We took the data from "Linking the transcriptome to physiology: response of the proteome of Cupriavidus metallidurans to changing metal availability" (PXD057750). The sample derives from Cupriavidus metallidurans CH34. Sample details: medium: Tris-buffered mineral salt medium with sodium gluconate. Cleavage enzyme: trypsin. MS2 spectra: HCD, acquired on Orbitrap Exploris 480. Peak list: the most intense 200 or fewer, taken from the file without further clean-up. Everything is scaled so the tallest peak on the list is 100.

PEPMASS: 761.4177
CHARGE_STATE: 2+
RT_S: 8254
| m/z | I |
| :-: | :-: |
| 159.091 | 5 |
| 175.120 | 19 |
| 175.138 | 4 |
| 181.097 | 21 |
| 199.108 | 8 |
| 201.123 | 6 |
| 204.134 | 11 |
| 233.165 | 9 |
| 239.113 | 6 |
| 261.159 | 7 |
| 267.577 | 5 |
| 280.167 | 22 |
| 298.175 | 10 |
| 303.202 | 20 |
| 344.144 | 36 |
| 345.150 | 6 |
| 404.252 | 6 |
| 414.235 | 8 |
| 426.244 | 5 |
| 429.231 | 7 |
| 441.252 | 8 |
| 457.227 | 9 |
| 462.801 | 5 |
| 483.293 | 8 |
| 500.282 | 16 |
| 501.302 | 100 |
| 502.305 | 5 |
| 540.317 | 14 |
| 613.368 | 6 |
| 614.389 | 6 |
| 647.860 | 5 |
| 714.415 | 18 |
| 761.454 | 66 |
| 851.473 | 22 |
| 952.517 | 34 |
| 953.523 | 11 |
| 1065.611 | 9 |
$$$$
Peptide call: IDDLITHTLPLDR
Confidence in the match: confident, 99%
Formula: C67H112N18O22; Error: +0.6 ppm; Share of listed intensity explained: 35%; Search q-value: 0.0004; Source protein: S-(hydroxymethyl)glutathione dehydrogenase (frmA, Q1LDY0); Species: Cupriavidus metallidurans; Measured neutral mass: 1520.821 Da; Specificity: one end was not made by the enzyme
Ion assignments:
* 175.120 = y1
* 500.282 = y4
* 613.368 = y5
* 714.415 = y6
* 851.473 = y7
* 426.244 = y7^2+
* 952.517 = y8
* 1065.611 = y9
* 344.144 = b3
* 457.227 = b4
* 201.123 = a2
* 345.150 = b3 M+1
* 953.523 = y8 M+1